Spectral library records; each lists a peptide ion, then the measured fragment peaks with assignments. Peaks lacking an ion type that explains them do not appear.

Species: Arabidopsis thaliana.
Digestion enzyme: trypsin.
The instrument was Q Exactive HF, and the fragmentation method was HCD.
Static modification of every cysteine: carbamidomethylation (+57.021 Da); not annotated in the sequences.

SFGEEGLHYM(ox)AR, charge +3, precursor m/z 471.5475
m/z:207.113 | y:999 | assignment:a2,
m/z:120.081 | y:422 | assignment:imm. F,
m/z:589.766 | y:219 | assignment:y10(2+),
m/z:235.107 | y:157 | assignment:b2,
m/z:187.071 | y:156 | assignment:int(GE),
m/z:175.119 | y:129 | assignment:y1,
m/z:556.255 | y:129 | assignment:y4,
m/z:136.076 | y:123 | assignment:imm. Y,
m/z:110.072 | y:118 | assignment:imm. H,
m/z:693.315 | y:110 | assignment:y5,
m/z:347.161 | y:106 | assignment:y5(2+),
m/z:629.317 | y:106 | assignment:y5-CH4SO,
m/z:557.768 | y:100 | assignment:y10-CH4SO(2+),
m/z:432.215 | y:95 | assignment:y7(2+),
m/z:496.729 | y:92 | assignment:y8(2+),
m/z:492.258 | y:85 | assignment:y4-CH4SO,
m/z:159.077 | y:43 | assignment:int(GE-CO),
m/z:102.056 | y:41 | assignment:imm. E,
m/z:112.088 | y:38 | assignment:imm. R-NH3,
m/z:315.161 | y:34 | assignment:y5-CH4SO(2+),
m/z:799.422 | y:31 | assignment:y7-CH4SO,
m/z:487.734 | y:28 | assignment:y8-H2O(2+),
m/z:464.736 | y:26 | assignment:y8-CH4SO(2+),
m/z:329.195 | y:26 | assignment:y3-CH4SO,
m/z:246.156 | y:23 | assignment:y2
Posterior probability: 99%

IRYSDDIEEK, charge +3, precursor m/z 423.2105
m/z:387.187 | y:999 | assignment:y3-H2O,
m/z:750.339 | y:957 | assignment:b6,
m/z:147.113 | y:527 | assignment:y1,
m/z:405.197 | y:484 | assignment:y3,
m/z:276.156 | y:471 | assignment:y2,
m/z:129.102 | y:443 | assignment:y1-H2O,
m/z:136.076 | y:427 | assignment:imm. Y,
m/z:258.145 | y:403 | assignment:y2-H2O,
m/z:253.166 | y:396 | assignment:b2-NH3,
m/z:635.310 | y:387 | assignment:b5,
m/z:130.086 | y:341 | assignment:y1-NH3,
m/z:518.285 | y:287 | assignment:y4,
m/z:270.193 | y:245 | assignment:b2,
m/z:633.310 | y:202 | assignment:y5,
m/z:520.288 | y:200 | assignment:b4,
m/z:732.331 | y:161 | assignment:b6-H2O,
m/z:748.331 | y:65 | assignment:y6,
m/z:433.258 | y:62 | assignment:b3,
m/z:733.324 | y:49 | assignment:b6-NH3,
m/z:243.136 | y:47 | assignment:int(IE),
m/z:522.230 | y:44 | assignment:int(RYSD),
m/z:259.645 | y:40 | assignment:y4(2+)
Posterior probability: 99%

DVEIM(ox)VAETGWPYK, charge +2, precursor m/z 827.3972
m/z:407.229 | y:999 | assignment:y3,
m/z:344.145 | y:764 | assignment:b3,
m/z:215.103 | y:604 | assignment:b2,
m/z:951.456 | y:481 | assignment:y8,
m/z:187.108 | y:477 | assignment:a2,
m/z:1197.560 | y:378 | assignment:y10,
m/z:136.076 | y:362 | assignment:imm. Y,
m/z:1050.530 | y:343 | assignment:y9,
m/z:147.113 | y:327 | assignment:y1,
m/z:457.230 | y:258 | assignment:b4,
m/z:129.103 | y:198 | assignment:y1-H2O,
m/z:215.139 | y:187 | assignment:int(EI-CO),
m/z:751.374 | y:180 | assignment:y6,
m/z:261.126 | y:180 | assignment:int(IM(ox)),
m/z:880.421 | y:166 | assignment:y7,
m/z:130.087 | y:140 | assignment:y1-NH3,
m/z:159.092 | y:140 | assignment:imm. W,
m/z:650.323 | y:88 | assignment:y5,
m/z:310.176 | y:87 | assignment:y2,
m/z:604.264 | y:87 | assignment:b5,
m/z:1310.647 | y:57 | assignment:y11,
m/z:593.310 | y:55 | assignment:y4,
m/z:243.133 | y:50 | assignment:int(EI),
m/z:247.109 | y:47 | assignment:int(M(ox)V),
m/z:102.055 | y:47 | assignment:imm. E,
m/z:219.116 | y:47 | assignment:int(M(ox)V-CO)
Posterior probability: 99%